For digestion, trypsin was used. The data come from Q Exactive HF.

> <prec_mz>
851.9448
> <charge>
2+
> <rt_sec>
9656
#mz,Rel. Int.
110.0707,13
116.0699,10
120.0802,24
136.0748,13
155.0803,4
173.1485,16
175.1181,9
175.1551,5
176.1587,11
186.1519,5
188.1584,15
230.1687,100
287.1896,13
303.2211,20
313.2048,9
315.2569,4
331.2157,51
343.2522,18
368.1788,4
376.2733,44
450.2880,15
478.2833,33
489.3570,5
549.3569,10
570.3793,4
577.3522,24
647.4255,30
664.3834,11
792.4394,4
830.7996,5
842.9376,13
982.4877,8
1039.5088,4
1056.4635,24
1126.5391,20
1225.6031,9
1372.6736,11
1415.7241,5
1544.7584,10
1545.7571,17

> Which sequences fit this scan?
(tmt)-TFVSGAC(mmts)DASIK(tmt) [very strong]

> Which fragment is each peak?
120.0802 → F immonium
230.1687 → intact tag
303.2211 → a1
331.2157 → b1
376.2733 → y1
450.2880 → a2
478.2833 → b2
489.3570 → y2
549.3569 → a3
577.3522 → b3
647.4255 → y4
664.3834 → b4
792.4394 → b6
842.9376 → p-H2O^2
982.4877 → y7
1039.5088 → y8
1056.4635 → b8
1126.5391 → y9
1225.6031 → y10
1372.6736 → y11

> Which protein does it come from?
Guanine nucleotide-binding protein G(I)/G(S)/G(T) subunit beta-2 (Gnb2, P62880, Mus musculus), residues 198 to 209; it is shared, with other genes numbering 2.

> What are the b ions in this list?
b1, b2, b3, b4, b6 and b8.